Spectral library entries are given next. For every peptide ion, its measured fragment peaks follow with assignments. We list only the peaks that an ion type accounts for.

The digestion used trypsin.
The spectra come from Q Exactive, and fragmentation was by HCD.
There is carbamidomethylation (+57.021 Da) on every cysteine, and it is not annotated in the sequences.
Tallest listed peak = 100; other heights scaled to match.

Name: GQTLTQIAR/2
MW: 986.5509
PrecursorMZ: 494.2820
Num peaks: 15
74.0607 15 imm(T)
84.0449 52 imm(Q-NH3)
86.0969 100 imm(L/I)
101.0712 41 imm(Q)
169.0606 37 b2-NH3
175.1192 17 y1
186.0869 64 b2
246.1559 15 y2
269.1243 19 b3-H2O
287.1352 16 b3
392.7364 16 y7-H2O^2
487.2991 20 y4
588.3458 82 y5
701.4309 40 y6
802.4765 63 y7
Probability: 0.99

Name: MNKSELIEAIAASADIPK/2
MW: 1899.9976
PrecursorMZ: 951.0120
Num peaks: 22
147.1128 20 y1
244.1655 100 y2
246.0904 17 b2
357.2500 17 y3
590.2610 17 b5
630.3518 19 y6
701.3873 21 y7
703.3414 30 b6
772.4213 41 y8
816.4337 33 b7
828.4700 21 y16^2
885.5116 25 y9
942.4935 20 p-NH3^2
945.4710 20 b8
956.5480 28 y10
1016.5088 19 b9
1085.5865 54 y11
1129.5930 19 b10
1198.6719 33 y12
1311.7640 20 y13
1527.8265 25 y15
1657.8544 16 b16
Probability: 0.90

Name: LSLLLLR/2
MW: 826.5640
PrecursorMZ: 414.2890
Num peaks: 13
60.0452 5 imm(S)
86.0970 83 imm(L/I)
173.1283 100 a2
175.1187 11 y1
199.1804 12 int(LL-CO)
201.1232 47 b2
227.1748 8 int(LL)
271.1756 4 y2-NH3
288.2027 6 y2
314.2062 8 b3
401.2865 25 y3
514.3702 33 y4
627.4539 45 y5
Probability: 0.95

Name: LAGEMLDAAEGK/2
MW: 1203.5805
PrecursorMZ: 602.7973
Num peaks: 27
84.0814 6 imm(K-NH3)
86.0970 100 imm(L/I)
101.0713 4 int(AG-CO)
102.0553 5 imm(E)
104.0531 5 imm(M)
129.0659 5 int(AG)
129.1021 10 y1-H2O
130.0861 4 y1-NH3
147.1125 8 y1
157.1334 43 a2
159.0760 5 int(GE-CO)
185.1282 34 b2
187.0713 8 int(GE)
204.1343 8 y2
242.1487 10 b3
258.1077 10 int(AGE)
333.1760 6 y3
343.1985 5 a4
371.1917 9 b4
404.2114 5 y4
475.2498 9 y5
590.2762 13 y6
703.3615 19 y7
834.4011 17 y8
963.4351 4 y9
1020.4662 35 y10
1091.5068 12 y11
Probability: 0.99